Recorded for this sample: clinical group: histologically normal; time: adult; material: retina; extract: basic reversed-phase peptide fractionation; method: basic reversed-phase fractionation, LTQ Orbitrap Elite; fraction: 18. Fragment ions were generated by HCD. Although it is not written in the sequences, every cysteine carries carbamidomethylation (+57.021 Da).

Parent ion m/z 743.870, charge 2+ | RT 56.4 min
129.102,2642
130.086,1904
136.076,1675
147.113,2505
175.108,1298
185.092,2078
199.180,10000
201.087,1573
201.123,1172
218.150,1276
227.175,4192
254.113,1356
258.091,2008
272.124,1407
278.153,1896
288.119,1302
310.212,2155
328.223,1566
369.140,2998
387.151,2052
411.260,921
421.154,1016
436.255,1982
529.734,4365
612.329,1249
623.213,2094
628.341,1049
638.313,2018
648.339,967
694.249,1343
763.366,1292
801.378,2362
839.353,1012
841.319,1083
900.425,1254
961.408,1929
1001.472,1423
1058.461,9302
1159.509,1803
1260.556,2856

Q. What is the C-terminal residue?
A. Lysine, written K.

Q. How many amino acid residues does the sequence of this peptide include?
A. 13 residues long.

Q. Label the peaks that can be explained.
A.
  199.180 a2
  1058.461 y9
  529.734 y9^2
  227.175 b2
  1260.556 y11
  129.102 y1-18
  147.113 y1
  801.378 y7
  310.212 b3-18
  623.213 internal PCYSD
  638.313 y6
  258.091 internal PC
  436.255 y4
  961.408 y8
  130.086 y1-17
  1159.509 y10
  136.076 Y immonium
  328.223 b3
  694.249 internal PCYSDA
  218.150 y2
  201.123 y2-17
  421.154 internal PCY
  411.260 b4-18

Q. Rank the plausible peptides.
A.
1. LITTPCYSDAFAK, probability 0.99

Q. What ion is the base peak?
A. Assignment for m/z 199.180: a2, i.e. the first 2 residues (LI), charge 1+, minus CO.

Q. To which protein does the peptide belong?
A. AP-3 complex subunit delta-1 (AP3D1, O14617), residues 1048 to 1060.

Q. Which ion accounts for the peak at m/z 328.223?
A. The peak at m/z 328.223 is assigned to b3, which represents the first 3 residues (LIT), charge 1+.

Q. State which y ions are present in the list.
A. y1, y2, y4, y6, y7, y8, y9, y10 and y11.